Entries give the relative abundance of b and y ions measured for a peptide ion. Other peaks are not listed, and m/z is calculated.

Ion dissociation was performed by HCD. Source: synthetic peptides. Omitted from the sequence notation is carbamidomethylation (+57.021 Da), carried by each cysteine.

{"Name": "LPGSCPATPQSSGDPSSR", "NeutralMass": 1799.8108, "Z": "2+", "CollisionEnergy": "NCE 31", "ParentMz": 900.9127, "peak_mz": [175.119, 211.144, 262.151, 268.166, 355.198, 446.236, 509.233, 515.228, 559.757, 618.284, 643.802, 683.318, 705.316, 723.818, 784.366, 792.348, 844.371, 1009.477, 1017.460, 1118.507, 1189.544, 1286.597, 1355.590, 1446.628, 1590.681, 1687.734], "abundance": [3, 4, 1, 1, 4, 100, 3, 14, 2, 2, 7, 6, 4, 3, 11, 7, 37, 3, 66, 13, 5, 56, 8, 6, 12, 2], "ion": ["y1", "b2", "y2", "b3", "b4", "y4", "y10^2+", "b5", "y11^2+", "y6", "y13^2+", "b7", "y7", "y14^2+", "b8", "y8", "y17^2+", "b10", "y10", "y11", "y12", "y13", "b14", "y14", "y16", "y17"]}

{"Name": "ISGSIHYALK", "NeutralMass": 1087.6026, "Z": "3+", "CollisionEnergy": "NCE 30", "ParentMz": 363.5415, "peak_mz": [147.113, 201.123, 260.197, 316.182, 331.234, 345.177, 372.724, 416.240, 444.751, 488.267, 494.297, 631.356, 744.440, 829.420, 831.472, 888.494], "abundance": [100, 14, 28, 34, 35, 7, 15, 15, 30, 25, 55, 80, 14, 9, 14, 3], "ion": ["y1", "b2", "y2", "y5^2+", "y3", "b4", "y6^2+", "y7^2+", "y8^2+", "y9^2+", "y4", "y5", "y6", "b8", "y7", "y8"]}

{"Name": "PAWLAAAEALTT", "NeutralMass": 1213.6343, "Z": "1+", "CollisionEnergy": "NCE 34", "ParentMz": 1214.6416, "peak_mz": [169.097, 355.176, 468.261, 539.298, 610.335, 681.372, 810.414, 881.452], "abundance": [24, 100, 58, 59, 54, 28, 27, 18], "ion": ["b2", "b3", "b4", "b5", "b6", "b7", "b8", "b9"]}

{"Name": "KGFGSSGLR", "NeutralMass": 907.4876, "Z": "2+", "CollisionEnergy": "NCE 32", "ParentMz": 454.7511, "peak_mz": [175.119, 186.124, 333.192, 362.193, 432.257, 519.289, 576.310, 723.378, 780.400], "abundance": [37, 9, 4, 4, 4, 9, 41, 32, 100], "ion": ["y1", "b2", "b3", "y7^2+", "y4", "y5", "y6", "y7", "y8"]}

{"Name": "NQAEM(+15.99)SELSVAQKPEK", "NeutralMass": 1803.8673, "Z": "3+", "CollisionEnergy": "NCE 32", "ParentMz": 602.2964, "peak_mz": [147.113, 187.108, 243.109, 251.155, 276.155, 314.146, 350.703, 373.208, 400.237, 443.188, 443.753, 500.295, 501.303, 564.817, 590.224, 608.333, 629.362, 681.850, 700.399, 746.372, 781.890, 799.467, 806.299, 886.499, 999.583, 1006.415, 1128.626, 1215.658], "abundance": [23, 8, 86, 6, 7, 26, 14, 92, 13, 10, 18, 14, 38, 3, 9, 28, 24, 27, 100, 36, 68, 40, 14, 79, 30, 2, 7, 15], "ion": ["y1", "y3^2+", "b2", "y4^2+", "y2", "b3", "y6^2+", "y3", "y7^2+", "b4", "y8^2+", "y9^2+", "y4", "y10^2+", "b5", "y11^2+", "y5", "y12^2+", "y6", "y13^2+", "y14^2+", "y7", "b7", "y8", "y9", "b9", "y10", "y11"]}

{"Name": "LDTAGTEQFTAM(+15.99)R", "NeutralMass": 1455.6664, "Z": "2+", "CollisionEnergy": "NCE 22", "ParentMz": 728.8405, "peak_mz": [175.119, 229.118, 322.154, 330.166, 393.191, 401.203, 458.225, 494.239, 528.743, 559.272, 564.261, 614.785, 641.308, 672.298, 688.315, 769.366, 816.373, 898.409, 963.442, 999.456, 1056.478, 1127.515, 1228.563], "abundance": [20, 41, 14, 53, 43, 35, 15, 66, 9, 18, 30, 96, 50, 21, 24, 69, 17, 57, 15, 39, 100, 32, 14], "ion": ["y1", "b2", "y2", "b3", "y3", "b4", "b5", "y4", "y9^2+", "b6", "y10^2+", "y11^2+", "y5", "y12^2+", "b7", "y6", "b8", "y7", "b9", "y8", "y9", "y10", "y11"]}

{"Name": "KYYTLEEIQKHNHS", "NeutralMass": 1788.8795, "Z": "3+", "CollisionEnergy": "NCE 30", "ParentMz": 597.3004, "peak_mz": [106.050, 243.109, 292.166, 357.152, 432.228, 455.229, 494.211, 496.749, 561.270, 617.812, 622.306, 668.336, 749.868, 750.364, 774.396, 798.403, 831.400, 863.448, 927.446, 1040.530, 1168.589], "abundance": [19, 9, 15, 15, 11, 10, 25, 14, 9, 22, 25, 33, 100, 76, 16, 17, 95, 15, 27, 14, 10], "ion": ["y1", "y2", "b2", "y3", "y7^2+", "b3", "y4", "y8^2+", "y9^2+", "y10^2+", "y5", "y11^2+", "y12^2+", "y6", "b12^2+", "b6", "y13^2+", "y7", "b7", "b8", "b9"]}

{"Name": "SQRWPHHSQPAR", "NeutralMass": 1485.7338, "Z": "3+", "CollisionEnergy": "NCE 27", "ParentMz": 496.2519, "peak_mz": [175.119, 216.098, 343.209, 348.183, 372.199, 396.699, 416.712, 465.228, 471.267, 508.744, 558.299, 572.773, 636.329, 656.818, 695.358, 792.390], "abundance": [15, 10, 15, 100, 5, 19, 5, 43, 17, 15, 76, 23, 16, 15, 28, 80], "ion": ["y1", "b2", "y3", "y6^2+", "b3", "b6^2+", "y7^2+", "b7^2+", "y4", "b8^2+", "y5", "b9^2+", "y10^2+", "b11^2+", "y6", "b6"]}

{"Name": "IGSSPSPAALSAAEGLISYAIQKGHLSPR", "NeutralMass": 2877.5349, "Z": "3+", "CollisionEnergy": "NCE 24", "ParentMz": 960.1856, "peak_mz": [171.113, 175.119, 258.145, 272.172, 345.177, 359.204, 442.230, 529.262, 666.368, 697.352, 735.415, 768.389, 794.463, 881.473, 884.989, 920.507, 956.026, 999.542, 1035.606, 1039.542, 1056.084, 1091.603, 1106.643, 1127.121, 1175.647, 1219.164, 1260.677, 1267.690, 1311.206, 1354.722, 1383.233], "abundance": [10, 8, 6, 7, 17, 8, 6, 17, 15, 3, 4, 7, 4, 7, 5, 14, 10, 34, 4, 4, 26, 16, 4, 12, 82, 18, 4, 100, 7, 4, 6], "ion": ["b2", "y1", "b3", "y2", "b4", "y3", "b5", "b6", "y6", "b8", "y13^2+", "b9", "y7", "b10", "y16^2+", "y17^2+", "y18^2+", "y19^2+", "y9", "b12", "y20^2+", "y21^2+", "y10", "y22^2+", "y23^2+", "y24^2+", "b26^2+", "y25^2+", "y26^2+", "y27^2+", "y28^2+"]}

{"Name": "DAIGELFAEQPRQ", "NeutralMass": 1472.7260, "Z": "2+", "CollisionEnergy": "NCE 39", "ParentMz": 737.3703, "peak_mz": [147.076, 187.071, 300.155, 303.178, 357.177, 400.230, 486.219, 528.289, 599.304, 657.331, 728.369, 875.437, 988.521, 1117.564, 1174.585], "abundance": [14, 48, 63, 6, 15, 65, 17, 41, 3, 36, 79, 100, 52, 13, 65], "ion": ["y1", "b2", "b3", "y2", "b4", "y3", "b5", "y4", "b6", "y5", "y6", "y7", "y8", "y9", "y10"]}

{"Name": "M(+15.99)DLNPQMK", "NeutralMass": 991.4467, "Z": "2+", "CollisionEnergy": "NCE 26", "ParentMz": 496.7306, "peak_mz": [147.113, 263.070, 278.153, 365.699, 376.154, 406.212, 490.197, 503.265, 617.308, 715.308, 730.392, 845.419], "abundance": [47, 44, 13, 1, 31, 5, 22, 100, 67, 2, 43, 27], "ion": ["y1", "b2", "y2", "y6^2+", "b3", "y3", "b4", "y4", "y5", "b6", "y6", "y7"]}

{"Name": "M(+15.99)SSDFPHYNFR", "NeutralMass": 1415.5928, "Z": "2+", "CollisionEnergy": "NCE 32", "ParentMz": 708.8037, "peak_mz": [175.119, 235.075, 322.187, 368.680, 417.206, 436.230, 437.134, 490.741, 591.770, 599.294, 635.286, 736.353, 833.405, 980.474, 1095.501, 1182.533, 1269.565], "abundance": [7, 20, 5, 12, 23, 10, 15, 11, 9, 24, 6, 17, 100, 29, 14, 14, 6], "ion": ["y1", "b2", "y2", "y5^2+", "y6^2+", "y3", "b4", "y7^2+", "y9^2+", "y4", "y10^2+", "y5", "y6", "y7", "y8", "y9", "y10"]}

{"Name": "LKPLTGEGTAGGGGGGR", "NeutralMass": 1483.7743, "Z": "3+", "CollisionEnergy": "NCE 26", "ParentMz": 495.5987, "peak_mz": [173.595, 175.119, 202.106, 230.617, 232.140, 242.186, 259.128, 289.162, 294.646, 339.239, 345.170, 346.183, 403.205, 449.256, 452.323, 460.226, 484.774, 517.248, 553.371, 588.285, 622.305, 686.352, 689.333, 739.435, 746.354, 796.456, 875.397, 897.504, 932.418, 968.541, 1025.563, 1033.466, 1146.550], "abundance": [1, 1, 6, 7, 1, 21, 9, 5, 9, 1, 1, 13, 25, 3, 1, 36, 2, 100, 1, 29, 30, 2, 3, 3, 5, 6, 1, 12, 2, 5, 2, 5, 1], "ion": ["y4^2+", "y1", "y5^2+", "y6^2+", "y2", "b2", "y7^2+", "y3", "y8^2+", "b3", "y9^2+", "y4", "y5", "b9^2+", "b4", "y6", "b10^2+", "y7", "b5", "y8", "y15^2+", "y16^2+", "y9", "b7", "y10", "b8", "y11", "b9", "y12", "b10", "b11", "y13", "y14"]}

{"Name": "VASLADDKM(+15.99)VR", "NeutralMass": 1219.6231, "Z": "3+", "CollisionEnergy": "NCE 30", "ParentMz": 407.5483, "peak_mz": [171.113, 175.119, 258.145, 274.187, 275.163, 332.676, 390.189, 421.223, 425.708, 482.250, 525.766, 549.318, 561.285, 664.345, 779.372, 850.409], "abundance": [52, 31, 8, 11, 9, 38, 21, 14, 78, 50, 100, 22, 86, 26, 40, 82], "ion": ["b2", "y1", "b3", "y2", "y4^2+", "y5^2+", "y6^2+", "y3", "y7^2+", "y8^2+", "y9^2+", "y4", "y10^2+", "y5", "y6", "y7"]}